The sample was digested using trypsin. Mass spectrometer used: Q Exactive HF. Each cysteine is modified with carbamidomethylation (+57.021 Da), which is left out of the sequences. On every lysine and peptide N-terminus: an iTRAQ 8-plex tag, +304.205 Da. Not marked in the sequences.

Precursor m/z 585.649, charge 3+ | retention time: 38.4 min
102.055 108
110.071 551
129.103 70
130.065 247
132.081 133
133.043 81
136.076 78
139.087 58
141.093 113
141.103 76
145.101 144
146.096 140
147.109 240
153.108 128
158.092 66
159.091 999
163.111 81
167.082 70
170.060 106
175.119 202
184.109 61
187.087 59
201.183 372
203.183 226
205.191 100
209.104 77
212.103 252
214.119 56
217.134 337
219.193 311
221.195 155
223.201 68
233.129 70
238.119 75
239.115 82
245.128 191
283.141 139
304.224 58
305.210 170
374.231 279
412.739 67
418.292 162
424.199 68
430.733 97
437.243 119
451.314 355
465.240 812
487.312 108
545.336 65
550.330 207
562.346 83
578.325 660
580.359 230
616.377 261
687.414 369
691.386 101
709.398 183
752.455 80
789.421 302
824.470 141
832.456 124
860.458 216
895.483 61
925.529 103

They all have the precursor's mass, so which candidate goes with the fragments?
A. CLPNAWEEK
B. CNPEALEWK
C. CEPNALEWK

A: CLPNAWEEK.

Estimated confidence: 0.99
Identified fragments: y1 (451.314), y2 (580.359), y3 (709.398), y4 (895.483), b1 (465.240), b2 (578.325), b4 (789.421), b5 (860.458), y2-H2O (562.346), y3-H2O (691.386), a1 (437.243), a2 (550.330), a5 (832.456), PNA internal (283.141), Imm-E (102.055), Imm-C(cam) (133.043), Imm-W (159.091), cleaved tag (305.210)